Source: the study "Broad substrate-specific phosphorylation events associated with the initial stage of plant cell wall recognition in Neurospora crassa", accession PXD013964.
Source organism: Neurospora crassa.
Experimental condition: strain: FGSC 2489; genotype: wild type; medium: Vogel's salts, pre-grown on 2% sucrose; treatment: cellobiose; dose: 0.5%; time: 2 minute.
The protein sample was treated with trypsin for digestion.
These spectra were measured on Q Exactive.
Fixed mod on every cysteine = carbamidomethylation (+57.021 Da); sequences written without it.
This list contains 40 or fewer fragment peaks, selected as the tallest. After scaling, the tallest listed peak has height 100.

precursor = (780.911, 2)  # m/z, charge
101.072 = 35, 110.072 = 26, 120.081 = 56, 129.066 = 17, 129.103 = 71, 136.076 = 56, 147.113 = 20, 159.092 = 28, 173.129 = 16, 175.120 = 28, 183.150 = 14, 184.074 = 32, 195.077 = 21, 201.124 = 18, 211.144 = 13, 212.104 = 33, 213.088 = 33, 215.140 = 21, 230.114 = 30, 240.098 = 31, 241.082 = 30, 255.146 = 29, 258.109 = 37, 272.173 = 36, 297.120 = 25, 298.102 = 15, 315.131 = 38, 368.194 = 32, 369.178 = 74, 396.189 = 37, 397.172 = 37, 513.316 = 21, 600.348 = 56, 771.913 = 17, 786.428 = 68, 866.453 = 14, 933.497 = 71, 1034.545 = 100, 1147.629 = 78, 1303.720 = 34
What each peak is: 175.120 is y1 +R | 272.173 is y2 +P | 513.316 is y5 +GAL | 600.348 is y6 +S | 786.428 is y7 +W | 933.497 is y8 +F | 1034.545 is y9 +T | 1147.629 is y10 +L | 1303.720 is y12 +GV | 258.109 is b2 +QE | 315.131 is b3 +G | 255.146 is y2-17 | 240.098 is b2-18 | 241.082 is b2-17 | 297.120 is b3-18 | 298.102 is b3-17 | 396.189 is b4-18 | 397.172 is b4-17 | 101.072 is a1 | 230.114 is a2 | 771.913 is precursor-18(2+) | 129.066 is int(GA) | 183.150 is int(LP-28) | 211.144 is int(LP) | 215.140 is int(LT) | 120.081 is imm F | 159.092 is imm W
Best match: QEGVLTFWSGALPR - almost certain, 99%
Modified residues: none | Matched intensity: 69% | Bonds covered: 10 of 13 | Observed mass: 1559.807 Da